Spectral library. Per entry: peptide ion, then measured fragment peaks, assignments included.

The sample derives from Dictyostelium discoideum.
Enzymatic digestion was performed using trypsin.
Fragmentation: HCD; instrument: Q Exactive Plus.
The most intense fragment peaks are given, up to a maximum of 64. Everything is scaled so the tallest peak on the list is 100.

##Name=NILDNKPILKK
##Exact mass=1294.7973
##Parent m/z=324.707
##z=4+
peak  Ion m/z  Height  Annotation
1  129.103  100  y1-H2O
2  130.087  25  y1-NH3
3  136.076  20
4  141.102  28
5  147.113  28  y1
6  155.117  9
7  163.132  9
8  166.086  17
9  173.128  3
10  175.119  17
11  178.052  4
12  183.113  17
13  183.149  14  int PI-CO
14  191.020  8
15  191.117  4
16  200.139  32  a2
17  201.123  6  int LD-CO
18  205.956  4
19  209.091  10
20  210.025  4
21  211.144  18  int PI
22  226.119  13
23  226.894  4
24  228.132  7  b2
25  229.118  9  int LD
26  235.119  4
27  242.187  14  int LK
28  243.144  3  int NK
29  250.937  13
30  263.658  4
31  272.595  15
32  275.182  4
33  275.207  12  y2
34  279.169  12
35  280.861  41  y7+++
36  299.718  15  y5++
37  307.163  4
38  307.199  7
39  308.105  3
40  311.935  3
41  313.529  3
42  316.193  33
43  316.445  13
44  316.611  13
45  317.109  9
46  319.202  18  y8+++
47  329.056  12
48  342.996  10
49  356.898  72  y9+++
50  363.764  9  y6++
51  375.230  4
52  387.270  8
53  388.294  16  y3
54  420.787  22  y7++
55  422.191  19
56  429.215  4
57  452.323  9  int KPIL
58  456.716  4
59  469.291  8  y8-H2O++
60  478.299  40  y8++
61  501.378  3  y4
62  534.840  7  y9++
63  580.416  4
64  598.431  29  y5
//
Probability: 99%

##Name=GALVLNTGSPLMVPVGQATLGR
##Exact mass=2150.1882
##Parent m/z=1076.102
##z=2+
peak  Ion m/z  Height  Annotation
1  157.449  4
2  160.023  3
3  172.175  3
4  175.119  4  y1
5  178.051  4
6  189.086  4
7  190.965  3
8  197.128  6  int VP
9  227.783  4
10  232.141  14  y2
11  242.150  45  b3
12  313.224  6  a4
13  341.219  15  b4
14  345.230  6  y3
15  352.519  3
16  382.211  5  int PVGQ
17  454.307  3  b5
18  517.314  5  y5
19  640.444  3
20  702.396  7  y7
21  708.670  4
22  795.440  5  b9-H2O
23  796.424  5  b9-NH3
24  813.453  6  b9
25  898.513  100  y9
26  898.681  6
27  899.496  32
28  997.583  21  y10
29  1067.103  8  precursor-H2O++
30  1067.605  17  precursor-NH3++
31  1128.629  15  y11
32  1242.698  4
33  1253.699  18  b13
34  1338.759  64  y13
35  1425.805  6  y14
36  1482.809  25  y15
37  1518.221  5
38  1583.855  16  y16
39  1697.910  14  y17
40  2082.331  5
//
Probability: 99%

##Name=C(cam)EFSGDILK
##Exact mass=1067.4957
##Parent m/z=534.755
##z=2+
peak  Ion m/z  Height  Annotation
1  129.103  54  y1-H2O
2  130.086  32  y1-NH3
3  133.044  28  a1
4  136.076  28
5  147.113  52  y1
6  153.065  6
7  159.076  7
8  159.113  5
9  160.042  5
10  161.037  7
11  171.076  16
12  173.128  32
13  174.148  20
14  175.118  14
15  178.054  57
16  181.061  6
17  185.130  5
18  185.164  5
19  187.142  5
20  199.052  32
21  199.070  26
22  199.179  12
23  201.123  24
24  207.112  5  int FS-CO
25  210.025  34
26  212.040  8
27  220.925  9
28  227.046  7
29  228.134  26
30  235.107  8  int FS
31  239.095  5
32  243.131  5
33  244.073  5
34  244.166  46
35  258.143  6
36  260.088  29  int SGD
37  260.198  27  y2
38  262.059  6
39  262.085  65  a2
40  262.139  5
41  272.068  6  b2-H2O
42  273.052  7
43  290.081  73  b2
44  357.913  8
45  373.171  13  int SGDI
46  373.278  14  y3
47  407.155  21  int FSGD
48  419.138  5  b3-H2O
49  437.150  18  b3
50  484.316  5
51  502.230  5
52  520.241  7
53  525.748  40  precursor-H2O++
54  545.329  16  y5
55  598.402  5
56  632.363  47  y6
57  633.357  5
58  702.859  18
59  718.297  5
60  730.409  5
61  779.432  100  y7
62  843.496  34
63  903.364  5
64  904.361  8
//
Probability: 99%

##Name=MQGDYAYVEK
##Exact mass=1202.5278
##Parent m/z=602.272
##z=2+
peak  Ion m/z  Height  Annotation
1  129.103  33  y1-H2O
2  130.087  18  y1-NH3
3  136.076  48  immonium Y
4  147.113  31  y1
5  149.075  37
6  169.060  2
7  171.148  10
8  175.118  3
9  178.133  7
10  199.142  3
11  207.111  8  int YA-CO
12  223.156  29
13  228.214  2
14  229.117  2  int VE
15  232.110  2  a2
16  235.106  10  int YA
17  235.143  2
18  240.132  3
19  243.080  21  b2-NH3
20  243.132  2
21  251.101  2
22  251.150  32
23  258.145  17  y2-H2O
24  260.107  51  b2
25  260.195  3
26  276.156  15  y2
27  317.127  4  b3
28  336.119  14  int GDY
29  350.131  2  int DYA
30  362.180  7
31  375.224  19  y3
32  407.153  10  int GDYA
33  419.153  10
34  432.147  2  b4
35  447.146  6
36  447.202  2
37  488.033  2
38  502.291  2
39  518.193  12
40  527.748  14  y9-H2O++
41  536.748  7  y9++
42  538.289  13  y4
43  542.224  3
44  568.270  2
45  570.214  6
46  584.748  9
47  592.801  3
48  593.295  4
49  593.756  18  precursor-NH3++
50  609.322  11  y5
51  669.284  3
52  674.361  3
53  681.250  2
54  772.378  10  y6
55  829.374  3
56  887.396  6
57  943.421  3
58  944.436  100  y8
59  952.467  14
60  1003.579  3
61  1055.454  9  y9-NH3
62  1056.476  3
63  1065.537  8
64  1072.487  9  y9
//
Probability: 99%